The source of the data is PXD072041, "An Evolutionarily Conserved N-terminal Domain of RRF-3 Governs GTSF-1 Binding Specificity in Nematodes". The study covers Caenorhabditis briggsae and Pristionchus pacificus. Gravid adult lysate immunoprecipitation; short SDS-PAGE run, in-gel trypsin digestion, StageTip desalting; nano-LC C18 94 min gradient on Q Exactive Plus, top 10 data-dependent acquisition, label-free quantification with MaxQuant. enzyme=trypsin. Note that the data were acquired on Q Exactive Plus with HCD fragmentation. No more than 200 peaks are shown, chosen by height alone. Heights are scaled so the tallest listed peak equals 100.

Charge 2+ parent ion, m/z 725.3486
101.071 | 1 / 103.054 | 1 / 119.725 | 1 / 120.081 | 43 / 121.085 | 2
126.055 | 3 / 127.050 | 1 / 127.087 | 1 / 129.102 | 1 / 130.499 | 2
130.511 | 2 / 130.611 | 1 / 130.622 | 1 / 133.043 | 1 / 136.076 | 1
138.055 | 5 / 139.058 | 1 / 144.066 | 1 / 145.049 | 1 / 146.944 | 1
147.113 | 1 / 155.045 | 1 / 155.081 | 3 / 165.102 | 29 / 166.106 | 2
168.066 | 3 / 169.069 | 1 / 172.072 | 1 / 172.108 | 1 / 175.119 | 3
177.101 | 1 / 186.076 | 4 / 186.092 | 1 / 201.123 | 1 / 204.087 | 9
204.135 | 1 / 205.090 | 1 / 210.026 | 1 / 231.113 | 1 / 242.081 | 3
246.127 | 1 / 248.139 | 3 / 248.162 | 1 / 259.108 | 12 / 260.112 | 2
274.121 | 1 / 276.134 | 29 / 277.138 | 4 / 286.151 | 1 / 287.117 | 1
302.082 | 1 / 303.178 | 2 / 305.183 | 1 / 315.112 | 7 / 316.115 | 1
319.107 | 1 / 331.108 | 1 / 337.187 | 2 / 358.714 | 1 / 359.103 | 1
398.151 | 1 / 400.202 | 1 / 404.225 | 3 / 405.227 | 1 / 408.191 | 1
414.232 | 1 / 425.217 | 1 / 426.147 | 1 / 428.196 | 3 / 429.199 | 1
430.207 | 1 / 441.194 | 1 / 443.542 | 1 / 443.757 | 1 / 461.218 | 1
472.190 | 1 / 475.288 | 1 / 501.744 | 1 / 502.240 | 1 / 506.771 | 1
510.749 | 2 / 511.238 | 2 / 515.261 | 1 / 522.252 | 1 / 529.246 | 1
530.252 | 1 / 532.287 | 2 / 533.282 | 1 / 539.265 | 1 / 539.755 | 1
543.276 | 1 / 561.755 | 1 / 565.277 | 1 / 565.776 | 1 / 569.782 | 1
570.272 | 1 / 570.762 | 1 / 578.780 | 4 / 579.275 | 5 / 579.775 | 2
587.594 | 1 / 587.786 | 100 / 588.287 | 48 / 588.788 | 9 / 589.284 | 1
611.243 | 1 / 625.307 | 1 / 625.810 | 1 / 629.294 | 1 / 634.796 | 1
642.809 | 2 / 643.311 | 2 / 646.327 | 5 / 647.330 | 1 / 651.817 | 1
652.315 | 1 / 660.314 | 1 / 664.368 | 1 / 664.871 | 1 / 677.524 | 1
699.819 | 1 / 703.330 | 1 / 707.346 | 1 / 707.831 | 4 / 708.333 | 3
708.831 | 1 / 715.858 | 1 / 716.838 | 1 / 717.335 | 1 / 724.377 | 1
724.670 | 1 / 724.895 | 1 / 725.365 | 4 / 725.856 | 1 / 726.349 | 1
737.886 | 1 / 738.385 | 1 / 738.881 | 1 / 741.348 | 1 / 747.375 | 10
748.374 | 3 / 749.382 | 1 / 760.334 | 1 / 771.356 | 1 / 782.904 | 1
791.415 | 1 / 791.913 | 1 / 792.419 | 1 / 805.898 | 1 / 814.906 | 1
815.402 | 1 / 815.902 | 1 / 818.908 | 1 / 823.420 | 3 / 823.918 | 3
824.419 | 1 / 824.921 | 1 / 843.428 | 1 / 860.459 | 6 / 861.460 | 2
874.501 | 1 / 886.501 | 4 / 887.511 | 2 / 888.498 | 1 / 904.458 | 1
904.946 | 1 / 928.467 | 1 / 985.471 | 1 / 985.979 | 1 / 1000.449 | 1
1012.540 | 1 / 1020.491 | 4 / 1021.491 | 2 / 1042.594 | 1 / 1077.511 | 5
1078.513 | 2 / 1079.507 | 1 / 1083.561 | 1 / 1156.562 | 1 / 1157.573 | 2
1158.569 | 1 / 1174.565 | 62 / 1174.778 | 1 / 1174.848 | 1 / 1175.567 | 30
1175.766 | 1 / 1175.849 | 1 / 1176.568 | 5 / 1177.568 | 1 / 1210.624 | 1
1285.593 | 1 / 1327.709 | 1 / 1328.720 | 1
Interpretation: FQPGC[Carbamidomethyl]LTNQTQR
Conf.: firm
Next best: none close
Modified residues: carbamidomethylation on C5
Theoretical neutral mass: 1448.6830 Da
Error: -0.3 ppm
Intensity explained: 74%
Backbone bonds with an ion: 11 of 11
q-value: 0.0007
Protein match: Small ribosomal subunit protein uS2 (WBGene00114683, A0A2A6BAC6)
Location: 103-114
Observed mass: 1448.683 Da
Peak annotations:
- Imm-Q, 101.071
- Imm-F, 120.081
- Imm-F M+1, 121.085
- int(PG-CO), 127.087
- Imm-C(cam), 133.043
- int(PG), 155.081
- y1, 175.119
- int(C[Carbamidomethyl]L-CO), 246.127
- a2, 248.139
- b2-NH3, 259.108
- b2-NH3 M+1, 260.112
- int(C[Carbamidomethyl]L), 274.121
- b2, 276.134
- b2 M+1, 277.138
- y2-NH3, 286.151
- y2, 303.178
- int(PGC[Carbamidomethyl]), 315.112
- int(PGC[Carbamidomethyl]) M+1, 316.115
- y3, 404.225
- y3 M+1, 405.227
- int(PGC[Carbamidomethyl]L), 428.196
- int(PGC[Carbamidomethyl]L) M+1, 429.199
- y8-H2O++, 501.744
- y8++, 510.749
- y4-NH3, 515.261
- int(PGC[Carbamidomethyl]LT), 529.246
- y4, 532.287
- y9++, 539.265
- y10-H2O++, 578.780
- y10-NH3++, 579.275
- y10-NH3++ M+1, 579.775
- y10++, 587.786
- y10++ M+1, 588.287
- y10++ M+2, 588.788
- y10++ M+3, 589.284
- y11-H2O++, 642.809
- y11-H2O++ M+1, 643.311
- y5, 646.327
- y5 M+1, 647.330
- y11++, 651.817
- b6, 703.330
- precursor-NH3++, 716.838
- precursor-NH3++ M+1, 717.335
- y6, 747.375
- y6 M+1, 748.374
- y6 M+2, 749.382
- y7-NH3, 843.428
- y7, 860.459
- y7 M+1, 861.460
- y8, 1020.491
- y8 M+1, 1021.491
- y9, 1077.511
- y9 M+1, 1078.513
- y9 M+2, 1079.507
- y10-H2O, 1156.562
- y10, 1174.565
- y10 M+1, 1175.567
- y10 M+2, 1176.568
- y10 M+3, 1177.568
- y11-NH3, 1285.593